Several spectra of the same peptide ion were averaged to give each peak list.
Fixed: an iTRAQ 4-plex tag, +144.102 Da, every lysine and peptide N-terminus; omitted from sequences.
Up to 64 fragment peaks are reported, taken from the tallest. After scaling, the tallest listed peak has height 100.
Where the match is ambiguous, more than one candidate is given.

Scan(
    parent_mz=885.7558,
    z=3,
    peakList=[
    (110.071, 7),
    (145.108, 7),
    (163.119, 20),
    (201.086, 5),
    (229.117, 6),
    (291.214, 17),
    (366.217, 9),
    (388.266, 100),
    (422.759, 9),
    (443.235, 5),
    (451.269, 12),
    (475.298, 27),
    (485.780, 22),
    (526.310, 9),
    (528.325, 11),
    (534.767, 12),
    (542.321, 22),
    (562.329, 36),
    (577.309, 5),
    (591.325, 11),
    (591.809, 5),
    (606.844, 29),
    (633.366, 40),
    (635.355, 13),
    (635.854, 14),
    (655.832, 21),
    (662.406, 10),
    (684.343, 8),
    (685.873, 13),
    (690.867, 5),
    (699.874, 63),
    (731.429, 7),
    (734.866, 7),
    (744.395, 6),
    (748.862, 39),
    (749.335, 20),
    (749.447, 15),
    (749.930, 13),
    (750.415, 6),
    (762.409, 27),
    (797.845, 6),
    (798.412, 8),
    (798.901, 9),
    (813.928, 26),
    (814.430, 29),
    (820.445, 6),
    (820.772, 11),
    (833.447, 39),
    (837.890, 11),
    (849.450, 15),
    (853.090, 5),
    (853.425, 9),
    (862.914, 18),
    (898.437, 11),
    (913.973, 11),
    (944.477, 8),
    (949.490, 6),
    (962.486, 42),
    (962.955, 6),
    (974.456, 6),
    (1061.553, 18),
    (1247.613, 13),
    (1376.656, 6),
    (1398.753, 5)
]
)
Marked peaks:
291.214  y_1+
388.266  y_2+
475.298  y_3+
562.329  y_4+
633.366  y_5+
762.409  y_6+
833.447  y_7+
962.486  y_8+
1061.553  y_9+
1247.613  y_11+
1376.656  y_12+
662.406  b_4+
797.845  b_12++
744.395  y_6-H2O+
944.477  y_8-H2O+
731.429  b_5-H3PO4+
366.217  b_5-H3PO4++
422.759  b_6-H3PO4++
451.269  b_7-H3PO4++
534.767  b_8-H3PO4++
655.832  b_10-H3PO4++
684.343  b_11-H3PO4++
748.862  b_12-H3PO4++
862.914  b_14-H3PO4++
898.437  b_15-H3PO4++
962.955  b_16-H3PO4++
853.090  precursor-H3PO4+++
201.086  internal EA
229.117  internal EV
145.108  tag ion
853.425  precursor-H3PO4+++ 13C
What it could be: {"SSKAS(+79.97)LGS(+79.97)LEGEVEAEASSPK": 0.75, "S(+79.97)SKASLGS(+79.97)LEGEVEAEASSPK": 0.20, "SS(+79.97)KASLGS(+79.97)LEGEVEAEASSPK": 0.05}
The fragments leave the site open.

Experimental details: Origin (species): Mus musculus. Dissociation method: HCD.